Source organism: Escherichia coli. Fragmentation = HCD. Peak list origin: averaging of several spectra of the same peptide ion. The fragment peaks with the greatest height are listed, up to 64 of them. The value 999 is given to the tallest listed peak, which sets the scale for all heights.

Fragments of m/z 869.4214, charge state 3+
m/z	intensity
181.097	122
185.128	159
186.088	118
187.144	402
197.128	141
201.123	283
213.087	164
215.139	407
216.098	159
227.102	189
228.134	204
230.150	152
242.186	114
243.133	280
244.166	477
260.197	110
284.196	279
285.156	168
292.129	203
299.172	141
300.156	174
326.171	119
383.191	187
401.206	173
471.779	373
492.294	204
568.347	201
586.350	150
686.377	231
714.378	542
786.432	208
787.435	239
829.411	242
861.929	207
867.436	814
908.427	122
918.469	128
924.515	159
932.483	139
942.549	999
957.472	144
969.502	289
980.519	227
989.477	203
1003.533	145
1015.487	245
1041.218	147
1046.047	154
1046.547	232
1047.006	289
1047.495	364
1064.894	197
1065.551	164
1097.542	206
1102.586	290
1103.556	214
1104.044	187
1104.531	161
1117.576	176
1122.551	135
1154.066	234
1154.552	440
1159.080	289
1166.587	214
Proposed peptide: AVETIDFM[+15.9949]TAHWAHLPYDFLGR (0.90)
Theoretical neutral mass: 2605.2424 Da; Share of listed intensity explained: 24%; Cleavages seen: 8 of 21; Protein's organism: Escherichia coli; Stretches of unproven order: A1-E3, F7-A13, P16-D18, F19-R22
Peak labels: 492.294 is y4 | 867.436 is y7 | 980.519 is y8 | 1117.576 is y9 | 989.477 is y16²⁺ | 1047.006 is y17²⁺ | 1154.066 is y19²⁺ | 300.156 is b3 | 401.206 is b4 | 957.472 is y16-CH4SO²⁺ | 383.191 is b4-H2O | 1047.495 is y17²⁺ isotope | 1154.552 is y19²⁺ isotope